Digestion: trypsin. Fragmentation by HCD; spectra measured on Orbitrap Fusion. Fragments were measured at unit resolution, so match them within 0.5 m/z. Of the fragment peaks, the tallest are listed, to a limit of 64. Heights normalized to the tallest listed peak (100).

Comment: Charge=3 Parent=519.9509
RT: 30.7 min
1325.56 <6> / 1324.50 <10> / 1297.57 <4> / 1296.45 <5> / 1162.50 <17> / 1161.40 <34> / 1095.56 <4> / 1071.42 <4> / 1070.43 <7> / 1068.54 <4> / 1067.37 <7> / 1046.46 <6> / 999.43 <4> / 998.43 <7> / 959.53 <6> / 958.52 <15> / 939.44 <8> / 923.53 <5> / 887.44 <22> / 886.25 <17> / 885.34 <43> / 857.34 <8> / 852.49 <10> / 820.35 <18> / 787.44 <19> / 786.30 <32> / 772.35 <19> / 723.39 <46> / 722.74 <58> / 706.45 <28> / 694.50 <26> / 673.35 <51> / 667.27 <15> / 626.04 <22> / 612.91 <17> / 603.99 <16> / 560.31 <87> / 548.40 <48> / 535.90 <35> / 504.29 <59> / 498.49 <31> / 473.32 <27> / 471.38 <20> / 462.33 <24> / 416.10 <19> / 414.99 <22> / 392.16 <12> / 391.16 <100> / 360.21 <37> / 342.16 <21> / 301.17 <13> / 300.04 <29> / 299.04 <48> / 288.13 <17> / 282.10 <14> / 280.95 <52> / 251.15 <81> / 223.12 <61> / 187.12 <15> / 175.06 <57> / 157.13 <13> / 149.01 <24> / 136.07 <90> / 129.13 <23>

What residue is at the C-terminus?
R (arginine).

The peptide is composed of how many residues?
14 residues long.

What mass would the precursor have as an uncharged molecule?
The calculation (m/z − 1.00728) × 3 returns 1556.831 Da.

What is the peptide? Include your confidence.
LGYEHADVLSLGKR, near certain, 99%

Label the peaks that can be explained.
immonium Y at 136.07 | y1-H2O at 157.13 | y1 at 175.06 | y3-H2O at 342.16 | y3 at 360.21 | y4 at 473.32 | y10++ at 548.40 | y5 at 560.31 | y11-H2O++ at 603.99 | y11++ at 612.91 | y6 at 673.35 | y12++ at 694.50 | y13++ at 722.74 | y7 at 772.35 | b7 at 786.30 | b7 M+1 at 787.44 | b8 at 885.34 | b8 M+1 at 886.25 | y8 at 887.44 | y9 at 958.52 | y9 M+1 at 959.53 | b9 at 998.43 | b9 M+1 at 999.43 | y10 at 1095.56

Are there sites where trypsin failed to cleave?
The chain stayed uncut after K13, which makes 1.

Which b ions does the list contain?
b7, b8 and b9.

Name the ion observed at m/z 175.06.
The ion observed at m/z 175.06 is y1. It represents the last residue (R), charge 1+.

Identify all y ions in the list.
y1, y3, y4, y5, y6, y7, y8, y9, y10, y11, y12 and y13.